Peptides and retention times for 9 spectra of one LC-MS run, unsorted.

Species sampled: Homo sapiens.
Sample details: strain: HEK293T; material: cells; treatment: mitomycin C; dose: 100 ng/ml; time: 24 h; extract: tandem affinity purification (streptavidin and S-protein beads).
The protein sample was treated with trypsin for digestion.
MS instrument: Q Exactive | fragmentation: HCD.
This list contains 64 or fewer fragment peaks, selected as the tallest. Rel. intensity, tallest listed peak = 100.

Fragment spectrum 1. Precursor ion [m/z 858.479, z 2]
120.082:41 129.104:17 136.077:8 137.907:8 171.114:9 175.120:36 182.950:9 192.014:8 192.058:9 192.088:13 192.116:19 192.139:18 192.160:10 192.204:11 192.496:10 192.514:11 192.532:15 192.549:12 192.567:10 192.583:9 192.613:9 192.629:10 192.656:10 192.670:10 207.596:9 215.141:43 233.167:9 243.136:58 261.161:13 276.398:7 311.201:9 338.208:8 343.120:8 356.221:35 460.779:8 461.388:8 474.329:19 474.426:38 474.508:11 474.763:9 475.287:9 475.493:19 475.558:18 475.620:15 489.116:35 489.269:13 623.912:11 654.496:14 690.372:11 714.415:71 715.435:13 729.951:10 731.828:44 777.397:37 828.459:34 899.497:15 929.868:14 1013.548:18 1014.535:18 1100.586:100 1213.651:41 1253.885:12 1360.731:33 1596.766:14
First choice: ELLFLSNANPSLLER
Confidence: 99%
Alternatives: none in contention
Annotation: 120.082 is imm F, 175.120 is y1, 215.141 is a2, 233.167 is int LF-CO, 243.136 is b2, 261.161 is int LF, 338.208 is b3-H2O, 356.221 is b3, 714.415 is y6, 828.459 is y7, 899.497 is y8, 1013.548 is y9, 1100.586 is y10, 1213.651 is y11, 1360.731 is y12
Recorded at 69.0 min

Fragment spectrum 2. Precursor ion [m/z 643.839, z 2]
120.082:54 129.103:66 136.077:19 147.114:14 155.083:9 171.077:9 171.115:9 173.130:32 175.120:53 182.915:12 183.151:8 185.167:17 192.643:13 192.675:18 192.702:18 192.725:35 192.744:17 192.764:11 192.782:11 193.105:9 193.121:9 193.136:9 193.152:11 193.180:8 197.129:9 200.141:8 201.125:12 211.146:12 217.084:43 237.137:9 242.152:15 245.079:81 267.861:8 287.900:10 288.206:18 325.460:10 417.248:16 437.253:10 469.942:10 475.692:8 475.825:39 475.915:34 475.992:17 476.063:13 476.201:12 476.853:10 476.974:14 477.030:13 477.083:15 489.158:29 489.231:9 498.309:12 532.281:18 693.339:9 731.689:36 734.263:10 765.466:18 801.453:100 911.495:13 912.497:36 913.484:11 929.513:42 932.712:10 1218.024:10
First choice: DEIQGVIDEIR
Confidence: 99%
Alternatives: none in contention
Annotation: 175.120 is y1, 217.084 is a2, 245.079 is b2, 288.206 is y2, 417.248 is y3, 532.281 is y4, 801.453 is y7, 911.495 is y8-H2O, 929.513 is y8
Recorded at 55.7 min

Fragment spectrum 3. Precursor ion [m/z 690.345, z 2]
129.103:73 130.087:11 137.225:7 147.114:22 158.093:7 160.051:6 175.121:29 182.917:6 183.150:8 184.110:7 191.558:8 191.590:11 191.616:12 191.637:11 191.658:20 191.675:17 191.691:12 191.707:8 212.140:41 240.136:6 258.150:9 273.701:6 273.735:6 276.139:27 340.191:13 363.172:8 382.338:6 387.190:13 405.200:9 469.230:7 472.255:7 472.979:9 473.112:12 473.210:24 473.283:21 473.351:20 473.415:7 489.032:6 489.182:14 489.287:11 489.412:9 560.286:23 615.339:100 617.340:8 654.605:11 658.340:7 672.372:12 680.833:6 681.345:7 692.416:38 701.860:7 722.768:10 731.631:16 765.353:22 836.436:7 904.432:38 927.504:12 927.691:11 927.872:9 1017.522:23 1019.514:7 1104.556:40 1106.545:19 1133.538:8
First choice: M(+15.99)KSISSDPLEEK
Confidence: 99%
Alternatives: none in contention
Annotation: 129.103 is y1-H2O, 130.087 is y1-NH3, 147.114 is y1, 212.140 is b2-CH4SO, 258.150 is y2-H2O, 276.139 is b2, 340.191 is int PLE, 363.172 is b3, 387.190 is y3-H2O, 405.200 is y3, 469.230 is int PLEE, 615.339 is y5, 681.345 is parent-H2O^2, 765.353 is b7, 904.432 is y8, 1017.522 is y9, 1104.556 is y10
Recorded at 18.5 min

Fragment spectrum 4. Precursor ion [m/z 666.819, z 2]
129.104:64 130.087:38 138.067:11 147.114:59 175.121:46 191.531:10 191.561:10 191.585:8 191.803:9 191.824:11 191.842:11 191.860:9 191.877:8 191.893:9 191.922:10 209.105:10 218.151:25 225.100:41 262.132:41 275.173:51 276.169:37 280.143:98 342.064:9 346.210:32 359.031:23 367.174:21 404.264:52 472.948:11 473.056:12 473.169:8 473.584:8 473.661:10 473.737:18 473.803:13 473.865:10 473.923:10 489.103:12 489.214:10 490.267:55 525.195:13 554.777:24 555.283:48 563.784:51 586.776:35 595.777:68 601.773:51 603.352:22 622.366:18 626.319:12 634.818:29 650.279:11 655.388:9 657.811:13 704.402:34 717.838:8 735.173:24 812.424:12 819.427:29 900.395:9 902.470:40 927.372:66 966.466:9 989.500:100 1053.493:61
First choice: AAHSM(+15.99)DTLGSAGAK
Confidence: 99%
Alternatives: none in contention
Annotation: 129.104 is y1-H2O, 130.087 is y1-NH3, 147.114 is y1, 209.105 is int AH, 218.151 is y2, 225.100 is int HS, 262.132 is b3-H2O, 275.173 is y3, 280.143 is b3, 346.210 is y4, 367.174 is b4, 490.267 is y6, 563.784 is y12-CH4SO^2, 586.776 is y12-H2O^2, 595.777 is y12^2, 603.352 is y7, 634.818 is parent-CH4SO^2, 657.811 is parent-H2O^2, 704.402 is y8, 819.427 is y9, 900.395 is b9, 902.470 is y10-CH4SO, 966.466 is y10, 989.500 is y11-CH4SO, 1053.493 is y11
Recorded at 5.8 min

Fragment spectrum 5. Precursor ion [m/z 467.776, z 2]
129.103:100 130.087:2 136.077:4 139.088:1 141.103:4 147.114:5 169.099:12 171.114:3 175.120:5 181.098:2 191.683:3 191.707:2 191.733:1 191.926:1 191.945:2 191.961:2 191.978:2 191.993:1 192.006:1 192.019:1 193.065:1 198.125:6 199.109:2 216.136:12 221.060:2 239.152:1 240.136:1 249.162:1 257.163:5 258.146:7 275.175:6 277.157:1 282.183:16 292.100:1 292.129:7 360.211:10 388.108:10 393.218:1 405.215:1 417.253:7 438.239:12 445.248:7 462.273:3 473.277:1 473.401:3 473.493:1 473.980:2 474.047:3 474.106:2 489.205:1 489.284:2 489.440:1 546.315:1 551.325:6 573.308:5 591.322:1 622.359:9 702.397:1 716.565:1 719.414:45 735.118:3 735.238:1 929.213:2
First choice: SKPALYQK
Confidence: 99%
Alternatives: none in contention
Annotation: 129.103 is y1-H2O, 130.087 is y1-NH3, 136.077 is imm Y, 147.114 is y1, 198.125 is b2-H2O, 199.109 is b2-NH3, 216.136 is b2, 249.162 is b5^2, 257.163 is y2-H2O, 258.146 is y2-NH3, 275.175 is y2, 282.183 is int PAL, 360.211 is y6^2, 405.215 is int LYQ, 438.239 is y3, 445.248 is int PALY, 551.325 is y4, 573.308 is int PALYQ, 622.359 is y5, 702.397 is y6-NH3, 719.414 is y6
Recorded at 6.8 min

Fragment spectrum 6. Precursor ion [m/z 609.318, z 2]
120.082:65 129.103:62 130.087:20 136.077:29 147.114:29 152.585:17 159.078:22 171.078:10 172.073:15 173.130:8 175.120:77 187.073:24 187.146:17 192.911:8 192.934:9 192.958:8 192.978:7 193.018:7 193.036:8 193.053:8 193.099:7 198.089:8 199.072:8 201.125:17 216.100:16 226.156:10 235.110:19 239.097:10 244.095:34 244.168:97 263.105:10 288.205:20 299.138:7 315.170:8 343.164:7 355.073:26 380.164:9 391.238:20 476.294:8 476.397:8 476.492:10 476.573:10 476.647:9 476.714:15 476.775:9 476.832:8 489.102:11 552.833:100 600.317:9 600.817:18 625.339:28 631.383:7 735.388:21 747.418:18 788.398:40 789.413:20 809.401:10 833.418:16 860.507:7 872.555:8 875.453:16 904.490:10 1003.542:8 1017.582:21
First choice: QSTLYSFFPK
Confidence: 99%
Alternatives: none in contention
Annotation: 120.082 is imm F, 129.103 is y1-H2O, 130.087 is y1-NH3, 136.077 is imm Y, 147.114 is y1, 198.089 is b2-H2O, 199.072 is b2-NH3, 216.100 is b2, 226.156 is y2-H2O, 244.168 is y2, 299.138 is b3-H2O, 391.238 is y3, 600.317 is parent-H2O^2, 625.339 is y5, 788.398 is y6
Recorded at 56.0 min

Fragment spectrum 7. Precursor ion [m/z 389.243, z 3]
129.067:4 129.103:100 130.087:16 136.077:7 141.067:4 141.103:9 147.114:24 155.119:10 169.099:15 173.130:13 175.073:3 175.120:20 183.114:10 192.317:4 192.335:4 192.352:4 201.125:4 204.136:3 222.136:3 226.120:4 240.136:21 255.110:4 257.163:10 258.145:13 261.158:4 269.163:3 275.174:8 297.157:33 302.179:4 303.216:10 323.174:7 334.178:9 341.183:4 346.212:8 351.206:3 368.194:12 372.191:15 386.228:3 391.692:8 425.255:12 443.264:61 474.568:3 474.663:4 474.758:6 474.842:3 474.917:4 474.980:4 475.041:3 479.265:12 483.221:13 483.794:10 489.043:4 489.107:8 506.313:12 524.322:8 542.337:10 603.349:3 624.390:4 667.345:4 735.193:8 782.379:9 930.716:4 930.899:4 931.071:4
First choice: KAPAQKVPAQK
Confidence: 99%
Alternatives: none in contention
Annotation: 129.103 is y1-H2O, 130.087 is y1-NH3, 147.114 is y1, 183.114 is b2-NH3, 222.136 is y4^2, 240.136 is b5-NH3^2, 257.163 is y2-H2O, 258.145 is y2-NH3, 275.174 is y2, 297.157 is int PAQ, 346.212 is y3, 351.206 is b4-NH3, 368.194 is int APAQ, 425.255 is y4-H2O, 443.264 is y4, 479.265 is b5-NH3, 483.794 is y9^2, 524.322 is int PAQKV, 542.337 is y5, 624.390 is b6
Recorded at 3.7 min

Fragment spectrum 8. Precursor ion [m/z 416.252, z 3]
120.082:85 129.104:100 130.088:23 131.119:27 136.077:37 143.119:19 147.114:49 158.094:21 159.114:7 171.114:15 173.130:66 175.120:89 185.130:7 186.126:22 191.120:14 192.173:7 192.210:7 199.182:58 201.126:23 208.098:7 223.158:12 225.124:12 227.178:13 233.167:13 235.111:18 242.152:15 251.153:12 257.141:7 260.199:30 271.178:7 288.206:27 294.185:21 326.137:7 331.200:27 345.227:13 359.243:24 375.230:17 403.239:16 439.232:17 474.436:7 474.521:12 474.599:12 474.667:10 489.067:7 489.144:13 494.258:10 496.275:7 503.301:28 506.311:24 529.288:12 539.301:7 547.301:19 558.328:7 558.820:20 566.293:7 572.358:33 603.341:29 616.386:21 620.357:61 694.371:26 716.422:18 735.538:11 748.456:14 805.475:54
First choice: LQSLGKNFALR
Confidence: 99%
Alternatives: none in contention
Annotation: 120.082 is imm F, 158.094 is y1-NH3, 175.120 is y1, 225.124 is b2-NH3, 242.152 is b2, 271.178 is y2-NH3, 288.206 is y2, 359.243 is y3, 403.239 is y7^2, 503.301 is y9^2, 506.311 is y4, 558.328 is y10-H2O^2, 558.820 is y10-NH3^2, 620.357 is y5, 748.456 is y6, 805.475 is y7
Recorded at 34.3 min

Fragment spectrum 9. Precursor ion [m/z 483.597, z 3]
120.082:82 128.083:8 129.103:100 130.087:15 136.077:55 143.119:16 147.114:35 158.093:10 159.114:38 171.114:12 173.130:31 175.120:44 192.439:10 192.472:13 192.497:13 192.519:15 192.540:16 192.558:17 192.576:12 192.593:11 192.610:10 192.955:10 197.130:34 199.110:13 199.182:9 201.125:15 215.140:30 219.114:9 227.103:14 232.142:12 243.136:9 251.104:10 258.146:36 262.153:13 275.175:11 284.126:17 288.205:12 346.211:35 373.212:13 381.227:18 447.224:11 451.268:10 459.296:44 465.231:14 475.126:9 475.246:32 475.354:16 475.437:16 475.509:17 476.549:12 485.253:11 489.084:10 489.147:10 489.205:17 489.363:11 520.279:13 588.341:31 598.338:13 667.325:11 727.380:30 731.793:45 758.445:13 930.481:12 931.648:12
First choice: YSLTPEGLELAQK
Confidence: 99%
Alternatives: none in contention
Annotation: 129.103 is y1-H2O, 130.087 is y1-NH3, 136.077 is imm Y, 147.114 is y1, 251.104 is b2, 258.146 is y2-NH3, 275.175 is y2, 284.126 is int PEG, 346.211 is y3, 447.224 is b4-H2O, 459.296 is y4, 588.341 is y5, 758.445 is y7
Recorded at 48.9 min